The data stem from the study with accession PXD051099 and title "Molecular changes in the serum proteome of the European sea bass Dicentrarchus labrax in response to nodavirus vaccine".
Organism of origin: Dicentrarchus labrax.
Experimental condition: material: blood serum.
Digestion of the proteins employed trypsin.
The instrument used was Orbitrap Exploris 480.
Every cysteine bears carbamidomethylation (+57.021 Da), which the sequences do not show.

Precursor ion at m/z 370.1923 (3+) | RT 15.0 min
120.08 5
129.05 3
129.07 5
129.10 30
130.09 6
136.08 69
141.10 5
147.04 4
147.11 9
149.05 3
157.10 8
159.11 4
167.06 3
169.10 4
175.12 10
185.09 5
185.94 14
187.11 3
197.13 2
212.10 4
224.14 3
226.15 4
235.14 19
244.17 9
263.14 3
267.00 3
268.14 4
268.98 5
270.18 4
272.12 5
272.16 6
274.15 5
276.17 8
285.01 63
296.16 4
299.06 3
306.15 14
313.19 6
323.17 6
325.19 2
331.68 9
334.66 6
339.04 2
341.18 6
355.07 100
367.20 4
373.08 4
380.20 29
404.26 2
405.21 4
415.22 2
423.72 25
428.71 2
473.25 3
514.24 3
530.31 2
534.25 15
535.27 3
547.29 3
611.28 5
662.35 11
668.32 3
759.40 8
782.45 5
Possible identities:
* YVSPKEETR, 0.99
Mods: none; Intensity explained: 36%; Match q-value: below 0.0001; Observed mass: 1107.555 Da
Assignments:
120.08 5 ?
129.05 3 ?
129.07 5 ?
129.10 30 ?
130.09 6 ?
136.08 69 immonium Y
141.10 5 ?
147.04 4 ?
147.11 9 ?
149.05 3 ?
157.10 8 ?
159.11 4 ?
167.06 3 ?
169.10 4 ?
175.12 10 y1
185.09 5 ?
185.94 14 ?
187.11 3 ?
197.13 2 ?
212.10 4 ?
224.14 3 ?
226.15 4 ?
235.14 19 a2
244.17 9 ?
263.14 3 b2
267.00 3 ?
268.14 4 ?
268.98 5 ?
270.18 4 ?
272.12 5 ?
272.16 6 ?
274.15 5 ?
276.17 8 y2
285.01 63 ?
296.16 4 ?
299.06 3 ?
306.15 14 ?
313.19 6 int(SPK)
323.17 6 y5-NH3²⁺
325.19 2 ?
331.68 9 y5²⁺
334.66 6 ?
339.04 2 ?
341.18 6 ?
355.07 100 ?
367.20 4 ?
373.08 4 ?
380.20 29 y6²⁺
404.26 2 ?
405.21 4 y3
415.22 2 ?
423.72 25 y7²⁺
428.71 2 ?
473.25 3 y8²⁺
514.24 3 ?
530.31 2 ?
534.25 15 y4
535.27 3 ?
547.29 3 ?
611.28 5 ?
662.35 11 y5
668.32 3 ?
759.40 8 y6
782.45 5 ?